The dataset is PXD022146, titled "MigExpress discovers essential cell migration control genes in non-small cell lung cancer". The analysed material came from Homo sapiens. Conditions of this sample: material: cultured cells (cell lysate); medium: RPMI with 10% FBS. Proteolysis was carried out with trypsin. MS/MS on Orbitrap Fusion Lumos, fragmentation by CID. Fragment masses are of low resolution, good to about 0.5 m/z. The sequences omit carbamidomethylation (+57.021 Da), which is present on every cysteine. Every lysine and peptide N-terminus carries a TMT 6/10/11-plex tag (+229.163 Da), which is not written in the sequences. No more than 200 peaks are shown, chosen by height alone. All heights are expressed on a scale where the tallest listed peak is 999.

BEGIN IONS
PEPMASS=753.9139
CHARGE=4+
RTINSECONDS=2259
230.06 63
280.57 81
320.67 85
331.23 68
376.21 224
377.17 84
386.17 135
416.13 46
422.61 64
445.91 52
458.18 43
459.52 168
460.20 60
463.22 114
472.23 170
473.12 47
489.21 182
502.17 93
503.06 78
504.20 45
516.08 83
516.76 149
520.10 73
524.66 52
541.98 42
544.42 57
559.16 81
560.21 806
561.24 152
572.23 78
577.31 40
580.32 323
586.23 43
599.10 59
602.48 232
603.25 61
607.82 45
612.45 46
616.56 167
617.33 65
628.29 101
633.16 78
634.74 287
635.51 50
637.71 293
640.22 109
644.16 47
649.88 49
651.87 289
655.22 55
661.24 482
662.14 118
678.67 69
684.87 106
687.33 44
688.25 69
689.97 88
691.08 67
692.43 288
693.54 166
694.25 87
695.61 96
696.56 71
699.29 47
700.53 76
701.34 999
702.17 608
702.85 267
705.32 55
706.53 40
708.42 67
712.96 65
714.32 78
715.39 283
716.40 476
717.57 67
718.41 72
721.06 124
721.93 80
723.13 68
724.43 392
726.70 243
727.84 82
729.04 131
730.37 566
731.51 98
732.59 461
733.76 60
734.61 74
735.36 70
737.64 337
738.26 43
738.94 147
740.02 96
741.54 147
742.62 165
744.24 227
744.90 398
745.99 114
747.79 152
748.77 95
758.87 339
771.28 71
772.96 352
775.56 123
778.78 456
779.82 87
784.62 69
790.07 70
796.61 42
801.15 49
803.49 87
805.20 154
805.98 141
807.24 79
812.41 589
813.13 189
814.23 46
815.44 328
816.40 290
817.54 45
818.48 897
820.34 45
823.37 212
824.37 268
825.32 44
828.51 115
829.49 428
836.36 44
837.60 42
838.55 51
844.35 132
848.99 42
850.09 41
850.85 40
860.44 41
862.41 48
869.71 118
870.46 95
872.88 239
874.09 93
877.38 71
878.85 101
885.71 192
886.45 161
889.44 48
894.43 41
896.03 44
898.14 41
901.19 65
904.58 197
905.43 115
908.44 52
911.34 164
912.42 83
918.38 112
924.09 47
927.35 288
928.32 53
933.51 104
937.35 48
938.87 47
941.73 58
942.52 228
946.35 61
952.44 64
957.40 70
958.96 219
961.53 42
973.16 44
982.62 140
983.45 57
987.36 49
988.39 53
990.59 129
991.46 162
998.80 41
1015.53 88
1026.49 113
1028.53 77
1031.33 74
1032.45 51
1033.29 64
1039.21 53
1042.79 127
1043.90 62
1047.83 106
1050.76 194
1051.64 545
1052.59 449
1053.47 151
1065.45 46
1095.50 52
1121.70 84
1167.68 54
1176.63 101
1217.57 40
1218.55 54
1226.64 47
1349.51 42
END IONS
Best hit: CLHMFLQDEIIDKSYTPSK
Match confidence: 0.99
PTMs: only the fixed ones | Mass error: +6.5 ppm | Protein: Sorting nexin-3 (SNX3, O60493) | Residues: 140-158 | Protein's organism: Homo sapiens | Measured neutral mass: 3011.626 Da
Assigned peaks: y1 at 376.21, y2 at 463.22, y3 at 560.21, y4 at 661.24, y5 at 824.37, y6 at 911.34, y13²⁺ at 991.46, y15²⁺ at 1121.70, b3 at 640.22, b3²⁺ at 320.67, b4²⁺ at 386.17, b5 at 918.38, b10²⁺ at 758.87, b11²⁺ at 815.44, b12²⁺ at 872.88, b13²⁺ at 1051.64, b13³⁺ at 701.34, b14³⁺ at 730.37, b15²⁺ at 1176.63, b16³⁺ at 818.48, b7²⁺ or y11³⁺ at 580.32, y3 iso1 at 561.24, y4 iso1 at 662.14, y5 iso1 at 825.32, y6 iso1 at 912.42